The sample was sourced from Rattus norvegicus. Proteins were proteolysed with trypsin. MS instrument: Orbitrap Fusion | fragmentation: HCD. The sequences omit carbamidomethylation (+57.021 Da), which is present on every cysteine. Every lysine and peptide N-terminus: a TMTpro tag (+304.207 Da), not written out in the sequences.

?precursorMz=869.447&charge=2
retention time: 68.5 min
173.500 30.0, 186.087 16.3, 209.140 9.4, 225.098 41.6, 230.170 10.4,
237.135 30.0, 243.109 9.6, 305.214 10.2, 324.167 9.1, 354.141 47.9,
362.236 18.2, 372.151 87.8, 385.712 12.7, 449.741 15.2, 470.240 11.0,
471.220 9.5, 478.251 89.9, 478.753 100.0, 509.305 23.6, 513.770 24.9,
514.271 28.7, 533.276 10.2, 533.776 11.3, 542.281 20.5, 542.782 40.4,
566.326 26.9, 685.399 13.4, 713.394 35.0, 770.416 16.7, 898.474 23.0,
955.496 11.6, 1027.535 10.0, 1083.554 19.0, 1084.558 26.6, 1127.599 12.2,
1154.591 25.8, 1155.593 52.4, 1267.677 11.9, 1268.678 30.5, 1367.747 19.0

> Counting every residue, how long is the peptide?
15 residues in total.

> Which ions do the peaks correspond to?
372.151 is y3+ | 471.220 is y4+ | 362.236 is b1+ | 509.305 is b2+ | 566.326 is b3+ | 713.394 is b4+ | 770.416 is b5+ | 898.474 is b6+ | 955.496 is b7+ | 1083.554 is b9+ | 1154.591 is b10+ | 1267.677 is b11+ | 354.141 is y3-H2O+ | 685.399 is a4+ | 186.087 is int(GAG) | 243.109 is int(GQG) | 324.167 is int(VHS) | 305.214 is whole tag

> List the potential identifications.
  GFGFGQGAGALVHSE (very high, 99%)

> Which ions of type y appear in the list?
y3 and y4.

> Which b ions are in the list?
b1, b2, b3, b4, b5, b6, b7, b9, b10 and b11.

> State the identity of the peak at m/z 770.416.
The ion b5+ gives the peak at m/z 770.416; it corresponds to the first 5 residues (GFGFG), charge 1+.

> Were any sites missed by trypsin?
None were missed.